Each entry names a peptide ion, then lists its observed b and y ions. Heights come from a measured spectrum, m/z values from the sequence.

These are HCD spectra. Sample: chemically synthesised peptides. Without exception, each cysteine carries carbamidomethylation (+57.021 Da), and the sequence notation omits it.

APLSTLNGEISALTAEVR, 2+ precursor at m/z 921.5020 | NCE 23
169.097 120 b2
175.119 170 y1
274.187 270 y2
282.181 160 b3
369.213 220 b4
403.230 230 y3
470.261 200 b5
474.267 280 y4
575.315 579 y5
583.345 529 b6
688.399 320 y6
697.388 440 b7
737.399 70 y14²⁺
754.409 120 b8
759.436 380 y7
780.915 150 y15²⁺
837.457 190 y16²⁺
846.468 999 y8
883.452 380 b9
885.983 360 y17²⁺
959.552 709 y9
996.536 490 b10
1083.568 140 b11
1088.595 190 y10
1145.616 729 y11
1154.605 110 b12
1259.659 839 y12
1267.689 170 b13
1368.737 80 b14
1372.743 290 y13
1439.774 30 b15
1560.823 130 y15
1568.817 30 b16

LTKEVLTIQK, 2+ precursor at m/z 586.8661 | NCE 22
147.113 125 y1
215.139 125 b2
275.171 125 y2
472.277 125 b4
479.800 999 y8²⁺
489.303 250 y4
530.324 375 y9²⁺
571.345 250 b5
602.387 250 y5
684.429 250 b6
701.456 250 y6
830.498 500 y7
958.593 375 y8